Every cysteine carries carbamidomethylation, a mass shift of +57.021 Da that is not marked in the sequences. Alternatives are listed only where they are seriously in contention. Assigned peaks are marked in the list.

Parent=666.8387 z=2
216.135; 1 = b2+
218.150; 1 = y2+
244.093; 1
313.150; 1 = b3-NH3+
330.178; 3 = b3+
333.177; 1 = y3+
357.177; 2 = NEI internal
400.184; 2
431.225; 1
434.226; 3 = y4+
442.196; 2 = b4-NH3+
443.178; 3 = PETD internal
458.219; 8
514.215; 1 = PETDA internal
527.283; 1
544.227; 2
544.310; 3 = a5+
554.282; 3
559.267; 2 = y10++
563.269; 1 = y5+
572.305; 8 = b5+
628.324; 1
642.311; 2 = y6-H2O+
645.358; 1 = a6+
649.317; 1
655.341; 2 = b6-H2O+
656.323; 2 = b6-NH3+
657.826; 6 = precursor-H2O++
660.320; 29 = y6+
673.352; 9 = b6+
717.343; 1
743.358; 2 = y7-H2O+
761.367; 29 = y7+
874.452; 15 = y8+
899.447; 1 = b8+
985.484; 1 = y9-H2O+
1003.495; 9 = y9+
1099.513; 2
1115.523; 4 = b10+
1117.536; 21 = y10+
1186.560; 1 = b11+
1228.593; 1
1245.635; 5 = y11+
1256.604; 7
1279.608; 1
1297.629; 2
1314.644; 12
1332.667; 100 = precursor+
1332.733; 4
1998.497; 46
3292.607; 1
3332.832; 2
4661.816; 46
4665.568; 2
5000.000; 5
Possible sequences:
* SKNEITPETDAK (prob. 99%)
Molecular formula: C55H93N15O23
Monoisotopic mass: 1331.6569 Da
Error: +4.5 ppm
Explained intensity: 64%
Backbone bonds with an ion: 11 of 11

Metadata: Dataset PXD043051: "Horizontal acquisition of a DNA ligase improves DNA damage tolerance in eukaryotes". The sample is from Adineta vaga. Conditions of this sample: material: whole animal soluble protein extract. Digest: trypsin. Acquisition was done on timsTOF Pro.